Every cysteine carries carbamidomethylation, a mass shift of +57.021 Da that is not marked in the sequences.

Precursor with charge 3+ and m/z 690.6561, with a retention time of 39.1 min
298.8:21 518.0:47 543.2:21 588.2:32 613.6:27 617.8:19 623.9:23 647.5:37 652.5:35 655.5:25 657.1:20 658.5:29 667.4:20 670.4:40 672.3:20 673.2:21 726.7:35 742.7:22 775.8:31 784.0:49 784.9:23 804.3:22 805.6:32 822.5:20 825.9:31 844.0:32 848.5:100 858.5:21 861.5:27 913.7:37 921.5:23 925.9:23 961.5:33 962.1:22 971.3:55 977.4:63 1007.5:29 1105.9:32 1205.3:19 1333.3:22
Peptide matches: {"GADMENILNFEKDYPDAK": "99%"}
PTMs: none
Chemical formula: C90H136N22O32S
Calculated mass: 2068.9412 Da
Bonds covered: 8 of 17
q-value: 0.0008
Source protein: ATP-dependent DNA helicase (C8U37_10698, A0A2T5IMH2)
Protein positions: 260-277
Neutral mass: 2068.946 Da
Residues whose order the peaks leave open: G1-A2, N9-E11, K12-K18
Peak identities:
ion	m/z
y14++	848.5
y16++	971.3
y13++	784.0
y11++	670.4
y15++	913.7
y12++	726.7
y10++	613.6
b12-H2O++ or b12-NH3++	673.2
b11++	617.8

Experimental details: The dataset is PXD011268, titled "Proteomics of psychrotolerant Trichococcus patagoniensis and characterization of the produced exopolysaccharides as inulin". Sampled organism(s): Trichococcus patagoniensis. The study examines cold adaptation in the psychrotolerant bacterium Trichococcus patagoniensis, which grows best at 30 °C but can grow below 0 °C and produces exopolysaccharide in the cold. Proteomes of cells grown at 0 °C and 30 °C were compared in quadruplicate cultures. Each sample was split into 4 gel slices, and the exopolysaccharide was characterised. Sample conditions: strain: DSM 18806T; material: cells; treatment: growth at 30 °C; extract: French press lysate, in-gel tryptic digest; fraction: gel slice a. Cleavage enzyme: trypsin. The spectra come from LTQ Orbitrap, and fragmentation was by CID. Low-resolution MS/MS; allow 0.5 m/z on fragment masses.